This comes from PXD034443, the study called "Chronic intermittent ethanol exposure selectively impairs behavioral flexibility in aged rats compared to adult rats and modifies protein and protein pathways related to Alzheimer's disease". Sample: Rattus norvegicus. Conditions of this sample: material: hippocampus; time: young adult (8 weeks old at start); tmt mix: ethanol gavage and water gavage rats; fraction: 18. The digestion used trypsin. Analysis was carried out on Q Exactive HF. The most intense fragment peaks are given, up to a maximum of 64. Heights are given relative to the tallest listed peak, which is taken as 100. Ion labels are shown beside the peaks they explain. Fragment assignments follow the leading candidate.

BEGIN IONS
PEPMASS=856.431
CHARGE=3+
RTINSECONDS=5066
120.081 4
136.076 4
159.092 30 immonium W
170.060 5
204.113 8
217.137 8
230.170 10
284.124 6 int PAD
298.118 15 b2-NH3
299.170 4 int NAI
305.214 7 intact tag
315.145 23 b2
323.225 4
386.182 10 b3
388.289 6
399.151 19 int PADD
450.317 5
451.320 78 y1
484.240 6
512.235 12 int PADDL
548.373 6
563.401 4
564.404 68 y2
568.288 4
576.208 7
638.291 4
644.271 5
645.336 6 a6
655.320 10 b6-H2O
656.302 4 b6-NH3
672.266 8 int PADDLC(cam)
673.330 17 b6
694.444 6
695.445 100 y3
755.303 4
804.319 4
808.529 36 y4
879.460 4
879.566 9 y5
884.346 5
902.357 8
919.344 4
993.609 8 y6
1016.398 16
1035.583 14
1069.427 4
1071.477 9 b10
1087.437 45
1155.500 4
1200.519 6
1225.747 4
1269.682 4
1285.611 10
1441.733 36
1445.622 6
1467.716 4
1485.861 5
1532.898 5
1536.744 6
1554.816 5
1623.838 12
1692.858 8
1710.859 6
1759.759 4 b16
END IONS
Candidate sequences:
1. WQASSLPADDLC(cam)TENAIMLK(tmtpro), confident
Modifications: carbamidomethylation on C12 and a TMTpro tag on K20
Elemental formula: C105[13C]7H180N26[15N]2O36S2
Calculated mass: 2566.2732 Da
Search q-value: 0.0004
Measured neutral mass: 2566.271 Da